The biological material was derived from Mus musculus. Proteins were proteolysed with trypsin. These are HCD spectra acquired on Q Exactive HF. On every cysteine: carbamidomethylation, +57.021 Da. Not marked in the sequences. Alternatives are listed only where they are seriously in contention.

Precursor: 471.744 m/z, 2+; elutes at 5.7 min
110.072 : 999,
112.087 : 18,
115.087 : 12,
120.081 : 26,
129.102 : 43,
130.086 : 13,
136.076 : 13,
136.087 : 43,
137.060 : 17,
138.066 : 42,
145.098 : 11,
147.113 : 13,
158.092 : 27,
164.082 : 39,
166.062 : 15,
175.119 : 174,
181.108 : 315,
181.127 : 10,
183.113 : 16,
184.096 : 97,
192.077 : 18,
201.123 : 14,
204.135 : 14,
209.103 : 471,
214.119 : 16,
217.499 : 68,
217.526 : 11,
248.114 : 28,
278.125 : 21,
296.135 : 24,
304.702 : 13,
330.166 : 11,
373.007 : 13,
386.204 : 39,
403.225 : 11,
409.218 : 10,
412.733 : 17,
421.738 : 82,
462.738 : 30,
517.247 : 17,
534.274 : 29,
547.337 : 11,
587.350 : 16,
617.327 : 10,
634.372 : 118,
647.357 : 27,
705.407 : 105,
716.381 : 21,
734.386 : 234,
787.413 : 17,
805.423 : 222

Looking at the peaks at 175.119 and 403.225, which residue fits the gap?
Delta = 228.106; match: lysine (K) with succinylation (residue mass 228.111).

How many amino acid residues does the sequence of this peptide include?
Residue count: 7.

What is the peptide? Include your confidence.
HASLMK(succ)R 0.99

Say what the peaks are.
175.119 y1 +R
403.225 y2 +K(succ)
534.274 y3 +M
647.357 y4 +L
734.386 y5 +S
805.423 y6 +A
209.103 b2 +HA
296.135 b3 +S
409.218 b4 +L
158.092 y1-NH3
386.204 y2-NH3
517.247 y3-NH3
716.381 y5-H2O
787.413 y6-H2O
278.125 b3-H2O
181.108 a2
462.738 prec-H2O++
183.113 internal SL-H2O
201.123 internal SL
110.072 H immonium
112.087 R-NH3 immonium

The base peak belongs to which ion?
The ion observed at m/z 110.072 is H immonium. It represents the immonium ion of histidine.